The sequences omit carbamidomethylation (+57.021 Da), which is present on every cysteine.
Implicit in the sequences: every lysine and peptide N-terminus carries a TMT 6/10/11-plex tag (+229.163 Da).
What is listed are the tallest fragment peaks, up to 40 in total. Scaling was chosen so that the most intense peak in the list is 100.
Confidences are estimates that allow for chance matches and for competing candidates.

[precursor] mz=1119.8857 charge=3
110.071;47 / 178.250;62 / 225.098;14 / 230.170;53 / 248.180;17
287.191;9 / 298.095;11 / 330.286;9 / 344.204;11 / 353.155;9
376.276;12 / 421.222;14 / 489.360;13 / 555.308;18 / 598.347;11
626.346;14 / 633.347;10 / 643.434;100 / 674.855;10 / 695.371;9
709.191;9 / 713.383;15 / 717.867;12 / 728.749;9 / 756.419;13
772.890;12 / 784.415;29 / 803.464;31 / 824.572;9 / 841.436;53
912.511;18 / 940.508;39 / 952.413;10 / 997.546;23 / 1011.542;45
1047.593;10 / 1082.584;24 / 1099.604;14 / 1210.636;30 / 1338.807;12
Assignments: 110.071 is imm H, 225.098 is int(HS), 230.170 is whole tag, 287.191 is b1+, 298.095 is int(HC), 353.155 is int(QHS), 376.276 is y1+, 489.360 is y2+, 555.308 is b4+, 598.347 is a5+, 626.346 is b5+, 643.434 is y4+, 695.371 is b6-H2O+, 713.383 is b6+, 717.867 is b14++, 756.419 is a7+, 772.890 is b15-H2O++, 784.415 is b7+, 803.464 is y5+, 841.436 is b8+, 912.511 is a9+, 940.508 is b9+, 997.546 is y7+, 1011.542 is b10+, 1082.584 is b11+, 1210.636 is b12+
Putative peptide: GPNGASAGVAAQHSQCFAAWYGHCPGLK
Chance of being right: 99%
Other candidates: none in contention
Chemical formula: C142[13C]8H223N41[15N]2O41S2; Precursor mass error: +0.5 ppm; Matched intensity: 76%; Protein match: Pyruvate dehydrogenase E1 component subunit beta, mitochondrial (PDHB, P11177); Organism: Homo sapiens; Observed mass: 3356.635 Da; Order not fixed by the main ion series: P2-G4, H13-S14, Q15-Y21, G22-H23, P25-G26

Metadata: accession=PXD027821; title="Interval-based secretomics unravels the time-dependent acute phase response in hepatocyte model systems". The sample under study is from Homo sapiens. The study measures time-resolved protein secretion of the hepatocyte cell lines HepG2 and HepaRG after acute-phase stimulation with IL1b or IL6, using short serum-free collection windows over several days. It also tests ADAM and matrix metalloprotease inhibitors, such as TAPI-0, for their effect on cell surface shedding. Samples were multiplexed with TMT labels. The sample: material: secretome (cell culture supernatant). Peptides were generated by digestion with trypsin. Measured on Q Exactive.